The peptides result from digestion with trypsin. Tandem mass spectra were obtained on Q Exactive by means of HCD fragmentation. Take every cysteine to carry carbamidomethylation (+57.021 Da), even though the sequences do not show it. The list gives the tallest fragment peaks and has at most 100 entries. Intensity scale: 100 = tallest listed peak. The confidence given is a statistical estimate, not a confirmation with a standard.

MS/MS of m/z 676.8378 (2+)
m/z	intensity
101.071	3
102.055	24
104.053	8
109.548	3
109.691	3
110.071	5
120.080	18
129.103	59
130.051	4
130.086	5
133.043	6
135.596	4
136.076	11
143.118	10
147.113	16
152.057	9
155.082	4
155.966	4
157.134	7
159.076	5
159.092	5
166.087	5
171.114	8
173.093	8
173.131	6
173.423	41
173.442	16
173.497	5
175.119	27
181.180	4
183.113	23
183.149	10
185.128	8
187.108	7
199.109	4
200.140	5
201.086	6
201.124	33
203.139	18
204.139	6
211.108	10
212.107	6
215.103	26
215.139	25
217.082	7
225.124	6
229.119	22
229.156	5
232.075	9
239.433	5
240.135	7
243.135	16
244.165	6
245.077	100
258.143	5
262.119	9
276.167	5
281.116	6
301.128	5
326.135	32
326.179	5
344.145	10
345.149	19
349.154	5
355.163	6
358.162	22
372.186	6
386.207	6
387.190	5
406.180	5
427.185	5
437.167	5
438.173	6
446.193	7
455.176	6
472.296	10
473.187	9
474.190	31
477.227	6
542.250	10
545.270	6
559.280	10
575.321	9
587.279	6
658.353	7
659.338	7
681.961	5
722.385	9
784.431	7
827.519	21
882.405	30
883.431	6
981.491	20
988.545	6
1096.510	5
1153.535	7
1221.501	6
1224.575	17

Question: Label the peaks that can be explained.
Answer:
882.405	y7
175.119	y1
102.055	immonium E
183.113	b2-NH3
981.491	y8
120.080	immonium F
1224.575	y11
722.385	y6
575.321	y5
1153.535	y10
240.135	b3-NH3
372.186	b4
355.163	b4-NH3
133.043	immonium C(cam)
276.167	y2
1096.510	y9
200.140	b2

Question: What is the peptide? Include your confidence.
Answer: KAGDVCFAEVTR
ID confidence: 99%